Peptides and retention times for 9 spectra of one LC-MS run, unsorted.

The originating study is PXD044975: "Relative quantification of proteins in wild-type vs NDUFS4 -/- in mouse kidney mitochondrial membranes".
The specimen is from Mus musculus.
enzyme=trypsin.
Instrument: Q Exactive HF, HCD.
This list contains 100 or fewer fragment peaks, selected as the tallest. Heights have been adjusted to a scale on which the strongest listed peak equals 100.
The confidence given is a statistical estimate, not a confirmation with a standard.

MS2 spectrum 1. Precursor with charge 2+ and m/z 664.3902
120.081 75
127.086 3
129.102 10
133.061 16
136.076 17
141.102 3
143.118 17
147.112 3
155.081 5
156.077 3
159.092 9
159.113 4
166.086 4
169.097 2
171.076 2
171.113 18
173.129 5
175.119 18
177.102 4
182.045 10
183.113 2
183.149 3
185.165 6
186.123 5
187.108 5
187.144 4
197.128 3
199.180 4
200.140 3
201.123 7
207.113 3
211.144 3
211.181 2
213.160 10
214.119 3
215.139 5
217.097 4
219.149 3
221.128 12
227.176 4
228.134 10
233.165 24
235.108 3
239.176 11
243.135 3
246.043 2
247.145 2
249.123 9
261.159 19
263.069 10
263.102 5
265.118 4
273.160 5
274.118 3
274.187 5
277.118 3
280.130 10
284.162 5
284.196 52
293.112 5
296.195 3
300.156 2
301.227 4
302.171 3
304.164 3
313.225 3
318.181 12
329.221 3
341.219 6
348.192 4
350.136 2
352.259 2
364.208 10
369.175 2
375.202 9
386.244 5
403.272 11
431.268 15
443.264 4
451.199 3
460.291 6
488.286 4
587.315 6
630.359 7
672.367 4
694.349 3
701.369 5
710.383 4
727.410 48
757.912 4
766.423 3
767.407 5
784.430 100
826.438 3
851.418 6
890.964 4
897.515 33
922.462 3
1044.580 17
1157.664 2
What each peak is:
y1 +R	175.119
y6	630.359
y7 +P	727.410
y7²⁺	364.208
y8 +G	784.430
y9 +I	897.515
y10 +F	1044.580
y11 +I	1157.664
b2 +GI	171.113
b3 +I	284.196
b4 +F	431.268
y7-NH3	710.383
y8-H2O	766.423
y8-NH3	767.407
a2	143.118
a4	403.272
internal GP-CO	127.086
internal GP	155.081
internal II-CO	199.180
internal II	227.176
internal IF-CO	233.165
internal IF	261.159
internal FIG	318.181
internal PPSS	369.175
immonium F	120.081
What it could be:
- GIIFIGPPSSAIR (confidence 99%)
Recorded at 47.4 min

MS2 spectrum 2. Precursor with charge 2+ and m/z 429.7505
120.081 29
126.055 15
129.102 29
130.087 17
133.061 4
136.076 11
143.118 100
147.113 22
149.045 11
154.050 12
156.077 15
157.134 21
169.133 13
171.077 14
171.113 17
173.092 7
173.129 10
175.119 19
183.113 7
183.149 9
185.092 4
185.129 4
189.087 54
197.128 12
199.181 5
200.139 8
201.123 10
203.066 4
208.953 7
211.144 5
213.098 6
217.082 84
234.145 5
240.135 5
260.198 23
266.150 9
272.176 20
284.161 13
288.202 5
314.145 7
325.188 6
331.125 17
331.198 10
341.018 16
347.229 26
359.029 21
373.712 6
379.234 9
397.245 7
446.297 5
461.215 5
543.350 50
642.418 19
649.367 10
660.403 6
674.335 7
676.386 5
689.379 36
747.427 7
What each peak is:
y1 +K	147.113
y2 +L	260.198
y3 +S	347.229
y4 +V	446.297
y5 +P	543.350
y5²⁺	272.176
y6 +V	642.418
b2 +SE	217.082
y1-H2O	129.102
y1-NH3	130.087
a2	189.087
internal PVS-H2O	266.150
internal PVS	284.161
internal PVSL	397.245
What it could be:
- SEVPVSLK (confidence 99%)
Recorded at 23.5 min

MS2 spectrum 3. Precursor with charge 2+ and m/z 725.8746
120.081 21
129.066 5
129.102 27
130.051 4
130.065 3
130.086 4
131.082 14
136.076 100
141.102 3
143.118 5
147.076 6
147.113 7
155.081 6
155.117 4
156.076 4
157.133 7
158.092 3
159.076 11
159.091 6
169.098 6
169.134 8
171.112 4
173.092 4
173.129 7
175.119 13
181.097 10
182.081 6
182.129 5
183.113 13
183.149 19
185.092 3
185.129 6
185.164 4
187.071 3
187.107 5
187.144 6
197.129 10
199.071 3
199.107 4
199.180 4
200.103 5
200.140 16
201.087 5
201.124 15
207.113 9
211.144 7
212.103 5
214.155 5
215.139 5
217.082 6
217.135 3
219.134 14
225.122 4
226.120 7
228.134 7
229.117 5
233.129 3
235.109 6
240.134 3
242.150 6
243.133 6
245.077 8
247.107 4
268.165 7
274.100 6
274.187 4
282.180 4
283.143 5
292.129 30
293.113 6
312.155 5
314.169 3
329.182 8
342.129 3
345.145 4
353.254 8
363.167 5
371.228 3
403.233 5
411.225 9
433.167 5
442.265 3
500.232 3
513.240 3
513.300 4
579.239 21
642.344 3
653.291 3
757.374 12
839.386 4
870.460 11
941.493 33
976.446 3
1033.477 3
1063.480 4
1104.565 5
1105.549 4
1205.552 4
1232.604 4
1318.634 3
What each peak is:
y2 +LS	219.134
b3 +KLE	371.228
b4 +A	442.265
b5 +A	513.300
b6 +E	642.344
b7 +D	757.374
b8 +I	870.460
b9 +A	941.493
b10 +Y	1104.565
b11 +Q	1232.604
y2-H2O	201.124
y3-H2O	329.182
y10-NH3	1063.480
internal LEA	314.169
internal AYQ	363.167
immonium Y	136.076
What it could be:
- KLEAAEDIAYQLS (confidence 99%)
Recorded at 42.8 min

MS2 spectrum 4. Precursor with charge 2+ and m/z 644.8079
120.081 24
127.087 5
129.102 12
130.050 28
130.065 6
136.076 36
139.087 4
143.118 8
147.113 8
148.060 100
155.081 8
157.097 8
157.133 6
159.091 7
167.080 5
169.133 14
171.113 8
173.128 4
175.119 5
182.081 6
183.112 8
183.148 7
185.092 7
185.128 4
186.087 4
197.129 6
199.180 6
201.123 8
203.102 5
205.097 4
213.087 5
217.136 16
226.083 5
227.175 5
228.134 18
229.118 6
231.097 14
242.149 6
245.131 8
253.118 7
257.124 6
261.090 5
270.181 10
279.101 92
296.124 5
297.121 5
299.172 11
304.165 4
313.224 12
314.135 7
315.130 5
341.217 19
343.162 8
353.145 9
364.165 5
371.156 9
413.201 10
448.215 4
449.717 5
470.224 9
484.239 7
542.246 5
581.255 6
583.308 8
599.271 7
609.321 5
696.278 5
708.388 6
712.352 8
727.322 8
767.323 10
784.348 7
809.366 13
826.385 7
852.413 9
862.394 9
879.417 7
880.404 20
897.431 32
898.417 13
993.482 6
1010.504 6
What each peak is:
y1 +E	148.060
y2 +M	279.101
b2 +IG	171.113
b5 +PSE	484.239
b6 +V	583.308
b7 +E	712.352
b9 +NA	897.431
y1-H2O	130.050
y2-H2O	261.090
b8-NH3	809.366
b9-H2O	879.417
b9-NH3	880.404
b10-NH3	993.482
a2	143.118
internal PSE-H2O	296.124
internal ENA-H2O	297.121
internal NAL	299.172
internal PSE	314.135
internal ENA	315.130
internal VEN	343.162
internal GPSE	371.156
internal PSEV	413.201
internal PSEVE	542.246
What it could be:
- IGPSEVENALME (confidence 99%)
Recorded at 50.3 min

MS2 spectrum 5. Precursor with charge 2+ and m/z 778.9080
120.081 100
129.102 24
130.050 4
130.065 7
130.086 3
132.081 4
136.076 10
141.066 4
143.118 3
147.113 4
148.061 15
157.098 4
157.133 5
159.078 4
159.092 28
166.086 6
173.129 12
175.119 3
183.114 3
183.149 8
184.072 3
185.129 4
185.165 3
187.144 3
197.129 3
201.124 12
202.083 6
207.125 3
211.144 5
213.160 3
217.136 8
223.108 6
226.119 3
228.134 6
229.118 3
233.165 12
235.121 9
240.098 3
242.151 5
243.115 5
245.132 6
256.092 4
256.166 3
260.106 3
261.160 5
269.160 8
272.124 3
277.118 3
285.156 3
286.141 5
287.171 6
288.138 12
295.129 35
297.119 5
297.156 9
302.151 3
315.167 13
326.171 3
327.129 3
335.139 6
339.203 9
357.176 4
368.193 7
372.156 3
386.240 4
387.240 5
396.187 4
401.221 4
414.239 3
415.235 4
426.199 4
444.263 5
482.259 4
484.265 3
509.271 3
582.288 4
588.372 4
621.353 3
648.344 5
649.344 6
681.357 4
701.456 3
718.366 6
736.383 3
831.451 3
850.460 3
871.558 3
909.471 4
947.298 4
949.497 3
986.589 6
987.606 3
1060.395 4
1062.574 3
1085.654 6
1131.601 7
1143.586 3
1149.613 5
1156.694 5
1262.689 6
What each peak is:
y1 +E	148.061
y2 +F	295.129
y8	909.471
y10 +PH	1143.586
b3 +GGS	202.083
b4 +L	315.167
b5 +V	414.239
b7 +PH	648.344
b10 +PFG	949.497
b11 +I	1062.574
b12 +S	1149.613
b13 +L	1262.689
y1-H2O	130.050
y2-H2O	277.118
b3-H2O	184.072
b4-H2O	297.156
b12-H2O	1131.601
a4	287.171
a5	386.240
internal PFG	302.151
internal PFGI	415.235
internal PHPFGI	649.344
immonium F	120.081
What it could be:
- GGSLVPHPFGISLFE (confidence 99%)
Recorded at 62.1 min

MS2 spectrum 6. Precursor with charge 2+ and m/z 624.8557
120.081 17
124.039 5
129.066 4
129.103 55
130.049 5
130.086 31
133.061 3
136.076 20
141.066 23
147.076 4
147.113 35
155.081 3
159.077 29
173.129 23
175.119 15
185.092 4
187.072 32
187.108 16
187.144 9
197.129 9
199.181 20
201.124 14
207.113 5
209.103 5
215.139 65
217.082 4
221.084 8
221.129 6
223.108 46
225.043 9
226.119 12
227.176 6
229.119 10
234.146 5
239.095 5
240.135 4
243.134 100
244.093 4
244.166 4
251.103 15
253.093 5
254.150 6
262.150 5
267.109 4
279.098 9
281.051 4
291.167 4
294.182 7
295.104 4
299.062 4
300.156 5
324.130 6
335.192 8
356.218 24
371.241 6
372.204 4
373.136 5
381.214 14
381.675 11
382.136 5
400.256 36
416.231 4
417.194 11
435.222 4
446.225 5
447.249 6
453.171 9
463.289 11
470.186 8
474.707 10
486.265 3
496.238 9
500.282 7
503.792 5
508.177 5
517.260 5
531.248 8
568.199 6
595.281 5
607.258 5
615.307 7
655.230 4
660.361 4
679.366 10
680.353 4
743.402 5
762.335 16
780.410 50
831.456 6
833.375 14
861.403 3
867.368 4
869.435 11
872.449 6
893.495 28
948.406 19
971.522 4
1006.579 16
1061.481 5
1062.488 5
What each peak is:
y1 +K	147.113
y2 +S	234.146
y3 +T	335.192
y4 +K	463.289
y6 +TD	679.366
y7 +T	780.410
y8 +I	893.495
y8²⁺	447.249
y9 +I	1006.579
y9²⁺	503.792
b2 +LE	243.134
b3 +I	356.218
y1-H2O	129.103
y1-NH3	130.086
a2	215.139
internal TTDK	446.225
What it could be:
- LEIITTDKTSK (confidence 99%)
Recorded at 19.9 min

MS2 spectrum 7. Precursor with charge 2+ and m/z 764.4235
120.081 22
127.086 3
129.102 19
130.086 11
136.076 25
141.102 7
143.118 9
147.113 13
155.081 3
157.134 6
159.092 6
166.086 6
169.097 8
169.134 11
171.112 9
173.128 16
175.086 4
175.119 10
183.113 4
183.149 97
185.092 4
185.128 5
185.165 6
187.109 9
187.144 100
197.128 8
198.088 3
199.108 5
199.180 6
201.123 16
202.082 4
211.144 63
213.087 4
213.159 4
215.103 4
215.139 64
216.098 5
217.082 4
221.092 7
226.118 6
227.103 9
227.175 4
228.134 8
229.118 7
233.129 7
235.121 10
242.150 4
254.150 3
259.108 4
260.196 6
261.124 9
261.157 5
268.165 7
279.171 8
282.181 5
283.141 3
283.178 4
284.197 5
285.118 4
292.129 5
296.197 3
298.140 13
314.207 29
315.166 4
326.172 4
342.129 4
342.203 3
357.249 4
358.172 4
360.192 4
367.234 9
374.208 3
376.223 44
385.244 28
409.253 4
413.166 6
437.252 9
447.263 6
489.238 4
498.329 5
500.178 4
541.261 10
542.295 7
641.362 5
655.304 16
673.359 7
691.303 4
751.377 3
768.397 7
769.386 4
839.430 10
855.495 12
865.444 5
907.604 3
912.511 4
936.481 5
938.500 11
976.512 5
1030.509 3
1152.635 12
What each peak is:
y1 +F	166.086
y2 +I	279.171
y3 +P	376.223
y4 +A	447.263
y6 +PE	673.359
y9 +NKD	1030.509
b2 +TI	215.139
b3 +V	314.207
b4 +A	385.244
b5 +I	498.329
b8 +NKD	855.495
b11 +PEA	1152.635
b2-H2O	197.128
b3-H2O	296.197
b4-H2O	367.234
a2	187.144
a4	357.249
internal API	282.181
internal IVA	284.197
internal PEA	298.140
internal DPE	342.129
internal NKD	358.172
internal DPEA	413.166
immonium F	120.081
What it could be:
- TIVAINKDPEAPIF (confidence 99%)
Recorded at 47.2 min

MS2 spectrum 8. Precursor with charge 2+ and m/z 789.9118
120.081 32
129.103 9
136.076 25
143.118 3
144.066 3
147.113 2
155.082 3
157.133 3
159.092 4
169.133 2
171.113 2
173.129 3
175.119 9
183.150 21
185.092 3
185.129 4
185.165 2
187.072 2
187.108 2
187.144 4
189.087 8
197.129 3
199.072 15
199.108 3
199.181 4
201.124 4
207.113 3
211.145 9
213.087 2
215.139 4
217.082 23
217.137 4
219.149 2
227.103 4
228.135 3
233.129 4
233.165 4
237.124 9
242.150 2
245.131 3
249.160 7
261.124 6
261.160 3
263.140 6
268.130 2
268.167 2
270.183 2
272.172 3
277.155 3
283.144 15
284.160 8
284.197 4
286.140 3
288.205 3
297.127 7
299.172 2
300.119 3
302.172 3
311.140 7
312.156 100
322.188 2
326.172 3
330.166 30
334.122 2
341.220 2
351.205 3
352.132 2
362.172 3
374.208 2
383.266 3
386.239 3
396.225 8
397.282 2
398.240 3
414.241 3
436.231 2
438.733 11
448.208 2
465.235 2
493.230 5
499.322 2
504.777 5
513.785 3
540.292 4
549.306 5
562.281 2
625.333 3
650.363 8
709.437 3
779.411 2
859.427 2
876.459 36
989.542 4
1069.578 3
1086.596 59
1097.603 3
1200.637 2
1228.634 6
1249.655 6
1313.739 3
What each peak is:
y1 +R	175.119
y2 +F	322.188
y3 +N	436.231
y5 +TL	650.363
y6 +E	779.411
y7 +P	876.459
y7²⁺	438.733
y8 +L	989.542
y9 +P	1086.596
y10 +Y	1249.655
y10²⁺	625.333
b2 +DT	217.082
b3 +I	330.166
b4 +Y	493.230
y7-NH3	859.427
y9-NH3	1069.578
b2-H2O	199.072
b3-H2O	312.156
a2	189.087
a3	302.172
a4	465.235
internal PL-CO	183.150
internal TI-CO	187.144
internal TI-H2O	197.129
internal PE-CO	199.108
internal PL	211.145
internal TI	215.139
internal PE	227.103
internal LN	228.135
internal YP-CO	233.129
internal IY-CO	249.160
internal YP	261.124
internal IY	277.155
internal IYP	374.208
immonium F	120.081
immonium Y	136.076
What it could be:
- DTIYPLPETLNFR (confidence 99%)
Recorded at 54.7 min

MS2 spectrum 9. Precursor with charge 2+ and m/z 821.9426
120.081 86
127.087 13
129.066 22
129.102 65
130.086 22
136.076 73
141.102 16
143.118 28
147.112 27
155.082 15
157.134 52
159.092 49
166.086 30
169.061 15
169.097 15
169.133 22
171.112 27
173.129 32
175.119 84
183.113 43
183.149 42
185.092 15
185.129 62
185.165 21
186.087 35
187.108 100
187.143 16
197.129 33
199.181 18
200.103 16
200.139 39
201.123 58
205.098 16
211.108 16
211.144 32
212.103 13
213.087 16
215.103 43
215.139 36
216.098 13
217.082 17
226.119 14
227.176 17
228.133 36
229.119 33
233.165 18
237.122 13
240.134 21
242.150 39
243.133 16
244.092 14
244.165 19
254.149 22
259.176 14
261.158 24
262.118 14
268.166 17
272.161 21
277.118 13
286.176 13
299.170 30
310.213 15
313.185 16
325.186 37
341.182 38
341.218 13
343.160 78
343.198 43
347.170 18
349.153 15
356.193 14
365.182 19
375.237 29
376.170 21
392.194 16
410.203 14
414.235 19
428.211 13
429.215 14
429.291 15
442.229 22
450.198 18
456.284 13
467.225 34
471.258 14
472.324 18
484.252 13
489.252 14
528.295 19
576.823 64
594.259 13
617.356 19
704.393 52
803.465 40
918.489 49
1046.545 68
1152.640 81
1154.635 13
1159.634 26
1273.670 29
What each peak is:
y1 +R	175.119
y3 +SL	375.237
y5 +LE	617.356
y6 +S	704.393
y7 +V	803.465
y8 +D	918.489
y9 +Q	1046.545
y10 +L	1159.634
y11 +N	1273.670
b2 +LA	185.129
b3 +G	242.150
b5 +QN	484.252
b5-NH3	467.225
a2	157.134
internal QDV	343.160
internal QNL	356.193
What it could be:
- LAGQNLQDVSLESLR (confidence 99%)
Recorded at 44.2 min